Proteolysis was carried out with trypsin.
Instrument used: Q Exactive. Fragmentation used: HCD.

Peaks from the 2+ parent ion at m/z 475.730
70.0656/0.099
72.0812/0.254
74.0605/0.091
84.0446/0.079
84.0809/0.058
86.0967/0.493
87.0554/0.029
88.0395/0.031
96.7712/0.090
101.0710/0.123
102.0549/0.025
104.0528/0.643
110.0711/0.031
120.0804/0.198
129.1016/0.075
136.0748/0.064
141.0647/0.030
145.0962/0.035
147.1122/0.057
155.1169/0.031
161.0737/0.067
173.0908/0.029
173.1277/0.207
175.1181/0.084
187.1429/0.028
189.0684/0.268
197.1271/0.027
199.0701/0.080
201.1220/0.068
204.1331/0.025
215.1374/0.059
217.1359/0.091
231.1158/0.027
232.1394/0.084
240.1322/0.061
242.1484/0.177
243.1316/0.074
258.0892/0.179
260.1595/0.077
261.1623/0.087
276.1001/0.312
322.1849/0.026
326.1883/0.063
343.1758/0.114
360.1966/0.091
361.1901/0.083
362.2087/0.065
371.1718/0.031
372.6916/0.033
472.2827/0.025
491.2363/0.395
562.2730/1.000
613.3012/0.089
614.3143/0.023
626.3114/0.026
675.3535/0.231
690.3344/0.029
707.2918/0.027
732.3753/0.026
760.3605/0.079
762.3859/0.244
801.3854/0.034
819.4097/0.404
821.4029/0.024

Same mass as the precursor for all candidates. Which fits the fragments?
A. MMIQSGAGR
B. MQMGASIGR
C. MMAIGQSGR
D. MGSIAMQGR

MGSIAMQGR, choice D.

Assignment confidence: firm, 99%
Fragment ions: Q-NH3 immonium (84.0446), L/I immonium (86.0967), Q immonium (101.0710), M immonium (104.0528), a2 (161.0737), SI-CO internal (173.1277), y1 (175.1181), b2 (189.0684), SI internal (201.1220), y2 (232.1394), b3-H2O (258.0892), b3 (276.1001), y3 (360.1966), b4-H2O (371.1718), y7-H2O^2+ (372.6916), y4 (491.2363), y5 (562.2730), y6 (675.3535), y7 (762.3859), y8 (819.4097)